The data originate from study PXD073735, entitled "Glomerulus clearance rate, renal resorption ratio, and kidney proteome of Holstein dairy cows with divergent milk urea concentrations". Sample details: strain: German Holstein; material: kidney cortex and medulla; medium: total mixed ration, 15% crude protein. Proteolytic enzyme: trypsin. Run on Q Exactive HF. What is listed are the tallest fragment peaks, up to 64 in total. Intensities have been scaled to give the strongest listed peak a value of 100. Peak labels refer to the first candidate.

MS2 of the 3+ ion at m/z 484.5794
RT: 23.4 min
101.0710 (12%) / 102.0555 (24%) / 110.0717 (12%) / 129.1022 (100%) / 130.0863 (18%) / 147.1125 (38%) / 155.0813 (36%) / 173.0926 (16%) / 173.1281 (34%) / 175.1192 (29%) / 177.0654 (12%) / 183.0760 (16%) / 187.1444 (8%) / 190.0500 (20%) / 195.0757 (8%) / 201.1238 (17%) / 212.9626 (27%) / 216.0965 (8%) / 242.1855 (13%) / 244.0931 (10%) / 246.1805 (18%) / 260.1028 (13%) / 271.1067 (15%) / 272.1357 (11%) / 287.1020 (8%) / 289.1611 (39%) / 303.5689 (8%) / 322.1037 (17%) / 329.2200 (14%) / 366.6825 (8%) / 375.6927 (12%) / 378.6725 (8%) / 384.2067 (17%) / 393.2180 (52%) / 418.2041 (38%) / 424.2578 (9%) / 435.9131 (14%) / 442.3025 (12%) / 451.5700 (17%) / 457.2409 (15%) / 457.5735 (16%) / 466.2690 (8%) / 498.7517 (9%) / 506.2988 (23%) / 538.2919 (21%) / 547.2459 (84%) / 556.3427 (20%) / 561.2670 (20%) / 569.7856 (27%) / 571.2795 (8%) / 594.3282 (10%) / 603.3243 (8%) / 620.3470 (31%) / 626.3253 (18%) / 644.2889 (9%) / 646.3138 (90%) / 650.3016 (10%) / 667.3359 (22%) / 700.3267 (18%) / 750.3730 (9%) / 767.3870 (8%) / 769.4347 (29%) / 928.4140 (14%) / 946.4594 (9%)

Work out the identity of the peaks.
y1 +K: 147.1125
y2 +V: 246.1805
y3 +M[Oxidation]: 393.2180
y4 +I: 506.2988
y5 +N: 620.3470
y6 +M[Oxidation]: 767.3870
y9²⁺ +KNE: 569.7856
y10²⁺ +L: 626.3253
y1-H2O: 129.1022
y1-NH3: 130.0863
y3-CH4SO: 329.2200
y4-CH4SO: 442.3025
y5-CH4SO: 556.3427
y5-NH3: 603.3243
y9-NH3²⁺: 561.2670
y10-CH4SO²⁺: 594.3282
b2-H2O: 183.0760
b4-H2O: 424.2578
b5-H2O: 538.2919
b6-H2O: 667.3359
b8-H2O: 928.4140
a1: 102.0555
a2: 173.0926

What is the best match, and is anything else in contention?
EALKNEM[Oxidation]NIM[Oxidation]VK (99%)

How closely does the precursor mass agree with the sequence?
Error in ppm: +0.3 (calculated m/z 484.5793).